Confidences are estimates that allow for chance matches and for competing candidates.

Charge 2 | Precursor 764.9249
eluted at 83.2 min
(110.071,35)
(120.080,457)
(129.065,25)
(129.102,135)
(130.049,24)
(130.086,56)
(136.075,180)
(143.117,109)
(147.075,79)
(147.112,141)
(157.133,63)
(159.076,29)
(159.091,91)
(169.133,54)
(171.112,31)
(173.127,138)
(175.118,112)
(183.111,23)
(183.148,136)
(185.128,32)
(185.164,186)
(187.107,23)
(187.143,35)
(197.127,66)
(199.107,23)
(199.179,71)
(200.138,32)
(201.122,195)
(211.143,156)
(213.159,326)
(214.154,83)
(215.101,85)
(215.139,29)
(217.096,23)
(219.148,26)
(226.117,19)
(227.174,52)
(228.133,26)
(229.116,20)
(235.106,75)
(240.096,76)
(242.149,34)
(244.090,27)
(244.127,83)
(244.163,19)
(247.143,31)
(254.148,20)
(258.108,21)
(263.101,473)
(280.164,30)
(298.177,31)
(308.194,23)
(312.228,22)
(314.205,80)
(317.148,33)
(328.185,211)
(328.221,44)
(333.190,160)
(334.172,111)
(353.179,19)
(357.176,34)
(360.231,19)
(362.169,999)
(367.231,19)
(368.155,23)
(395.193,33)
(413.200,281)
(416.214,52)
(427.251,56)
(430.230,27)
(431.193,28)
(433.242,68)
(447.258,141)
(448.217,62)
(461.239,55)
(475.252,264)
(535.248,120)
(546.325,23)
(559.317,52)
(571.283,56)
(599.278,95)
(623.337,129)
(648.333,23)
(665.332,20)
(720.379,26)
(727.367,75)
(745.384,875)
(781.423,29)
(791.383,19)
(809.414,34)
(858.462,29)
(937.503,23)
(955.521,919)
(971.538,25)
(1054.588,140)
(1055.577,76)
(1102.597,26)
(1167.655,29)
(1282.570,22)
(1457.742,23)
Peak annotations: y1 = 147.112, y2 = 333.190, y3 = 448.217, y4 = 535.248, y5 = 648.333, y6 = 745.384, y7 = 858.462, y8 = 955.521, y9 = 1054.588, b2 = 263.101, b3 = 362.169, b4 = 475.252, y1-H2O = 129.102, y1-NH3 = 130.086, y3-NH3 = 431.193, y6-H2O = 727.367, y8-H2O = 937.503, a2 = 235.106, a3 = 334.172, a4 = 447.258, internal VP-CO = 169.133, internal LS-CO = 173.127, internal LS-H2O = 183.111, internal PL-CO = 183.148, internal VL-CO = 185.164, internal DV-CO = 187.107, internal VP = 197.127, internal LS = 201.122, internal PL = 211.143, internal VL = 213.159, internal DV = 215.101, internal PLS-H2O = 280.164, internal PLS = 298.177, internal PLP = 308.194, internal VLV = 312.228, internal DVL = 328.185, internal PLSD = 413.200, internal DVLV = 427.251, internal PLSDW = 599.278, internal PLPLSD = 623.337, imm F = 120.080, imm W = 159.091
Ranking:
1. FDVLVPLPLSDWK [99%]
Modifications: none
Monoisotopic mass: 1527.8337 Da
Error: +1.0 ppm
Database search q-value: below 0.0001
Organism: Phaeodactylum tricornutum
Observed mass: 1527.835 Da
Order not shown by the fragments: F1-D2

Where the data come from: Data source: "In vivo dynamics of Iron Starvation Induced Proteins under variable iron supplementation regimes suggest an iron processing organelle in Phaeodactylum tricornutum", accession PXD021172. The biological source of the sample is Phaeodactylum tricornutum. The digesting enzyme was trypsin. For these measurements the instrument was Q Exactive Plus.